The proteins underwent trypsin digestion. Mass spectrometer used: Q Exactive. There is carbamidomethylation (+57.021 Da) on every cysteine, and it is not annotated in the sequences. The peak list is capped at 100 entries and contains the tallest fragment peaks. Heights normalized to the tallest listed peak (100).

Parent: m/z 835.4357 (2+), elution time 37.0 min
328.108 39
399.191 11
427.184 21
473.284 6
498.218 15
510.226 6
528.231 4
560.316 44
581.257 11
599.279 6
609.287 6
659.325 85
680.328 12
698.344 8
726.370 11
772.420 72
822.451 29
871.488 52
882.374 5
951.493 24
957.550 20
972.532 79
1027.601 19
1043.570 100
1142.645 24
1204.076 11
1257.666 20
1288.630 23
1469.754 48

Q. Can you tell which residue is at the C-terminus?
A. R = arginine.

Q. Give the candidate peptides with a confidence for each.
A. VTPDDVATVIPNCLR
ID confidence: very high, 99%

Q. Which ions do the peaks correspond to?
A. 427.184: int(PDDV) | 510.226: b_5-H2O | 528.231: b_5 | 609.287: b_6-H2O | 659.325: y_5 | 680.328: b_7-H2O | 698.344: b_7 | 726.370: y_13-H2O²⁺ | 772.420: y_6 | 871.488: y_7 | 972.532: y_8 | 1043.570: y_9 | 1142.645: y_10 | 1257.666: y_11 | 1469.754: y_13
Apparently also in the isolation window: GM(ox)VDSVFQAPMGTGTHHAVLSSYEYVSQGLR (4+), giving 473.284: y_4 | 560.316: y_5 | 822.451: y_7 | 951.493: y_8 | 1288.630: y_11